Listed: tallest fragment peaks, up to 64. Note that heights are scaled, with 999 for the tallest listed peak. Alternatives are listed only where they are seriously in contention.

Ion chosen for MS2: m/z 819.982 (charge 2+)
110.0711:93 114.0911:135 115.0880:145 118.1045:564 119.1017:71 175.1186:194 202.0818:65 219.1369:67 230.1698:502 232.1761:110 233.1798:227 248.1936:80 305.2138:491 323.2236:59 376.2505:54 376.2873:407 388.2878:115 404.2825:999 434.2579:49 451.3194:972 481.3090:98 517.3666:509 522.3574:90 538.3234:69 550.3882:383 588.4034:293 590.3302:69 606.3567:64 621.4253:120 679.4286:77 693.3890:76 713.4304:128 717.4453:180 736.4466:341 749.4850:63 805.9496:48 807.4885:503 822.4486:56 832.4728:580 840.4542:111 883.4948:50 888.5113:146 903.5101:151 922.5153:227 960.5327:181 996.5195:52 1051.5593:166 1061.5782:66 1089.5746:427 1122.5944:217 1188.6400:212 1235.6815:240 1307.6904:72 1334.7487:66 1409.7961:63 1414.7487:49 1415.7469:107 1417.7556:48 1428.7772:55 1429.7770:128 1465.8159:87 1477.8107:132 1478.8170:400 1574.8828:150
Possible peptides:
#1 [+304.2071]-VLAEDAGEVK[+304.2071] (very high)
Elemental formula: C60[13C]14H125N13[15N]4O23 | Intensity explained: 60% | Bonds covered: 9 of 9 | Residues the ladder does not order: none
Peaks accounted for:
404.2825	b1
451.3194	y1
832.4728	b5
517.3666	b2
807.4885	y5
305.2138	intact tag
1089.5746	b8
376.2873	a1
550.3882	y2
736.4466	y4
588.4034	b3
1235.6815	y9
922.5153	y6
1122.5944	y8
1188.6400	b9
960.5327	b7
717.4453	b4
1051.5593	y7
903.5101	b6
679.4286	y3
1061.5782	a8

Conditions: The biological source of the sample is Mus musculus. Sample conditions: strain: C57BL/6J; genotype: wild type; mixed in run: ages 6, 15, 24 and 30 months. Peptides were generated by digestion with trypsin. Measured on Orbitrap Fusion Lumos.